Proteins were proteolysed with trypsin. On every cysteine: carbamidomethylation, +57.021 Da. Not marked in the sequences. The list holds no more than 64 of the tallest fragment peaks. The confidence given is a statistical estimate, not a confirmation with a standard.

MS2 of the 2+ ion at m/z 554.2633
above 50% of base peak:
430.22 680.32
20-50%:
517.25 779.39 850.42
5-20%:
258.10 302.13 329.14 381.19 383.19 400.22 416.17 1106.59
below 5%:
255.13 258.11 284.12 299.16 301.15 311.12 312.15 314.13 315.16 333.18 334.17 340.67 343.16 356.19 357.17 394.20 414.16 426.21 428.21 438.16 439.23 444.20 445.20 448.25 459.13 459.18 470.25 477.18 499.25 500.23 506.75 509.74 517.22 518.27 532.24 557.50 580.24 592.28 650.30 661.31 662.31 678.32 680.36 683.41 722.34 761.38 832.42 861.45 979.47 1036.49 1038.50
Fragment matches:
301.15 → a4
315.16 → y3-H2O
329.14 → b4
333.18 → y3
334.17 → internal-AVY
340.67 → y6^2
381.19 → y7-H2O^2
400.22 → a5
428.21 → b5
430.22 → y4
499.25 → y5-H2O
500.23 → y5-NH3
509.74 → y10-H2O^2
517.25 → y5
662.31 → y6-H2O
678.32 → b7
680.32 → y6
761.38 → y7-H2O
779.39 → y7
832.42 → y8-H2O
850.42 → y8
979.47 → y9
1036.49 → y10
Top candidate: AGEAVYSPEGK - 99%
Mods: none
Calculated monoisotopic mass: 1106.5244 Da
Error: -11.1 ppm
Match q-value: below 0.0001
Observed mass: 1106.512 Da
Residues whose order the peaks leave open: E9-K11